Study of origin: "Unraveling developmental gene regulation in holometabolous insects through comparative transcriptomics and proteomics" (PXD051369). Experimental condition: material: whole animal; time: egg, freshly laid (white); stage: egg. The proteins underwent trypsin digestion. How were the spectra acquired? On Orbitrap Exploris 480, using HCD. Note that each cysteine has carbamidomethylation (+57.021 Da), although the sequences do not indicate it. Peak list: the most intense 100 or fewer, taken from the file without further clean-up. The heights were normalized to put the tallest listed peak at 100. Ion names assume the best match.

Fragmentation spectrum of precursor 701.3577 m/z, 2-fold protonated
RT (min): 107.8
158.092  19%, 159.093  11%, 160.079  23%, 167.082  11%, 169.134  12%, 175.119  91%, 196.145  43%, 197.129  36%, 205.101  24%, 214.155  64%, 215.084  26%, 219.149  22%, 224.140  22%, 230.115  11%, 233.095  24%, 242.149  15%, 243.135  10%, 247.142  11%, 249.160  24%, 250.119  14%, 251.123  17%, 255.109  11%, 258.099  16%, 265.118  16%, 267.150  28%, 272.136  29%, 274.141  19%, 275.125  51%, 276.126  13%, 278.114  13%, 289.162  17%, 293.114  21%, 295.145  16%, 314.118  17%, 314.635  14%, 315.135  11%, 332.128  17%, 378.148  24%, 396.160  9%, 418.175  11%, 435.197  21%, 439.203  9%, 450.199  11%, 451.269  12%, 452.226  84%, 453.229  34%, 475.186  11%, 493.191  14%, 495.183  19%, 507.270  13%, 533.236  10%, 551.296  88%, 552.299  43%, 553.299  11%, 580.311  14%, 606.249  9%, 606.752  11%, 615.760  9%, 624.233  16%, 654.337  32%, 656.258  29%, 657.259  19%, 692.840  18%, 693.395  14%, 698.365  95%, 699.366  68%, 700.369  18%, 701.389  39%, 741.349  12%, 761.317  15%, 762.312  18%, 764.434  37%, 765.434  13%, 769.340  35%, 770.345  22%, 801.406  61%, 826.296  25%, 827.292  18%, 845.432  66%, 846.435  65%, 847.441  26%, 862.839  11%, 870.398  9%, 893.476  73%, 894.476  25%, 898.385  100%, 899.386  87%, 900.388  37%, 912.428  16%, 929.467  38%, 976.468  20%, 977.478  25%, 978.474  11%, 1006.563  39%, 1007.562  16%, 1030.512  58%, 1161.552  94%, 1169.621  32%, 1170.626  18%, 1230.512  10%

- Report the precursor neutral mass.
  Mass (neutral) 1400.701 Da, computed as (m/z − 1.00728) × 2.

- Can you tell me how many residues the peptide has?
  The peptide is 11 residues long.

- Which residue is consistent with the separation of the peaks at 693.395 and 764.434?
  For a gap of 71.039, the match is alanine (A), with residue mass 71.037.

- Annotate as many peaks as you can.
  158.092 -> y1-NH3, 175.119 -> y1, 205.101 -> a2, 215.084 -> b2-H2O, 233.095 -> b2, 378.148 -> b3-H2O, 396.160 -> b3, 451.269 -> y3, 580.311 -> y4, 692.840 -> parent-NH3++, 693.395 -> y5, 764.434 -> y6, 765.434 -> y6 M+1, 893.476 -> y7, 894.476 -> y7 M+1, 1006.563 -> y8, 1007.562 -> y8 M+1, 1169.621 -> y9, 1170.626 -> y9 M+1

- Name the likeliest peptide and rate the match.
  MTYIEAIEYLR
Probability correct: 99%
Probable co-eluting peptide: QIMTQFFNFAR, 2+, precursor 701.85. Ions: 242.149 -> b2, 507.270 -> y4, 654.337 -> y5, 801.406 -> y6, 929.467 -> y7, 1030.512 -> y8, 1161.552 -> y9